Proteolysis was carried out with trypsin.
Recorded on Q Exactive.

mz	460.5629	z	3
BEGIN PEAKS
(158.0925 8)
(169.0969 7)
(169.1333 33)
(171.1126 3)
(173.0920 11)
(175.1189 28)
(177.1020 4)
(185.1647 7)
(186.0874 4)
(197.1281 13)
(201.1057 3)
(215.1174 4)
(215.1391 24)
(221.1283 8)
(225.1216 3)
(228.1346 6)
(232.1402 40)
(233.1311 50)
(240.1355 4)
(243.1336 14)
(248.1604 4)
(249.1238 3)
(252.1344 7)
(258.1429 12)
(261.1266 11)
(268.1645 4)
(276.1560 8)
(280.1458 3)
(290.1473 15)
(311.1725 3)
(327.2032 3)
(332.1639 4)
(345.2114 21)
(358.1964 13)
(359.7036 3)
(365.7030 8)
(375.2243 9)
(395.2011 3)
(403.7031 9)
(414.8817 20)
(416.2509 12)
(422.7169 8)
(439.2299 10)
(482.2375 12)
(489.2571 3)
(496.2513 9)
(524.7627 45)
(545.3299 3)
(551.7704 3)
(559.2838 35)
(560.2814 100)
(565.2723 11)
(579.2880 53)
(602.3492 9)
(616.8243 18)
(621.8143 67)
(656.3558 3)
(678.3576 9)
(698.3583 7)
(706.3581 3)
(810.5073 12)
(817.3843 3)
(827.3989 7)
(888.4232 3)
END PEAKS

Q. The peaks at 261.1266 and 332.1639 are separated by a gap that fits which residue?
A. With a residue mass of 71.0371, alanine (A) matches the gap of 71.0373.

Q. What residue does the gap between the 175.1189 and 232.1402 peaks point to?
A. For a gap of 57.0213, the match is glycine (G), with residue mass 57.0215.

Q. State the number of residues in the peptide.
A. 12 residues.

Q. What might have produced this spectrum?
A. M(+15.99)LAGFERPTEGR
Confidence in the match: almost certain, 99%

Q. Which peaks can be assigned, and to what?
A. y10²⁺ (560.2814); a2 (233.1311); y9²⁺ (524.7627); y2 (232.1402); y5 (559.2838); y1 (175.1189); y11²⁺ (616.8243); b2-CH4SO (197.1281); y6²⁺ (358.1964); b2 (261.1266); prec-CH4SO³⁺ (439.2299); y8²⁺ (496.2513); y7²⁺ (422.7169); y1-NH3 (158.0925); y7-NH3 (827.3989); y6-NH3 (698.3583); b3-CH4SO (268.1645); b3 (332.1639); y10-NH3²⁺ (551.7704); y5²⁺ (280.1458)